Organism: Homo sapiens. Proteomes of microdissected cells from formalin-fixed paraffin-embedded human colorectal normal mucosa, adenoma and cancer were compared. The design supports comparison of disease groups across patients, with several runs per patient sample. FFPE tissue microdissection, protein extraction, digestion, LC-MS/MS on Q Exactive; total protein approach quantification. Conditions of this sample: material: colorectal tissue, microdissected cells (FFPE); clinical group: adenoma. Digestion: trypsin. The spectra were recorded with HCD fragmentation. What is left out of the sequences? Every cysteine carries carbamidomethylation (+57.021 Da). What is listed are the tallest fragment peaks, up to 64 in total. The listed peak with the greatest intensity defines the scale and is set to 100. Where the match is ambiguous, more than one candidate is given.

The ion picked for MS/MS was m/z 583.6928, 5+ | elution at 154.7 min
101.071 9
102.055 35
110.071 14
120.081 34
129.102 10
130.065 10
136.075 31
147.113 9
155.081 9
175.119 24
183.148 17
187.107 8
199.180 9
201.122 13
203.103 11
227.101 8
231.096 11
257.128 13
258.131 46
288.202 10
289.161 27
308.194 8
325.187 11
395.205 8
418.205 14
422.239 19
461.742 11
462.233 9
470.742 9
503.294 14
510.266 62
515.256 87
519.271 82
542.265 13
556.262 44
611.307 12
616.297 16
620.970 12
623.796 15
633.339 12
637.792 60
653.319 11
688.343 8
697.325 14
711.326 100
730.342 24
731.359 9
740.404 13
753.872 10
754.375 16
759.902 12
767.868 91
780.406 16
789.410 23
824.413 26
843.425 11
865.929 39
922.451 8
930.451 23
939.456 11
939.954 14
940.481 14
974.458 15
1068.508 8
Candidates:
1. YLRAEPEDHYFLLTEPPLNTPENR - 99%
Modifications: none
Chemical formula: C132H196N34O41
Cleavages seen: 16 of 23
Protein's organism: Homo sapiens
Observed mass: 2913.428 Da
Residues the ladder does not order: Y1-E5, P6-D8, T14-E15
Fragment annotation:
175.119 y1
289.161 y2
418.205 y3
515.256 y4
258.131 y4²⁺
616.297 y5
730.342 y6
843.425 y7
940.481 y8
470.742 y8²⁺
519.271 y9²⁺
633.339 b5
974.458 b8
556.262 b9²⁺
637.792 b10²⁺
711.326 b11²⁺
767.868 b12²⁺
824.413 b13²⁺
939.456 b15²⁺
461.742 y8-H2O²⁺
462.233 y8-NH3²⁺
510.266 y9-H2O²⁺
865.929 b14-H2O²⁺
930.451 b15-H2O²⁺
203.103 int TE-CO
227.101 int EP
231.096 int TE
308.194 int PPL
325.187 int PLN
422.239 int PPLN
102.055 Imm-E
110.071 Imm-H
120.081 Imm-F
136.075 Imm-Y
939.954 b15²⁺ M+1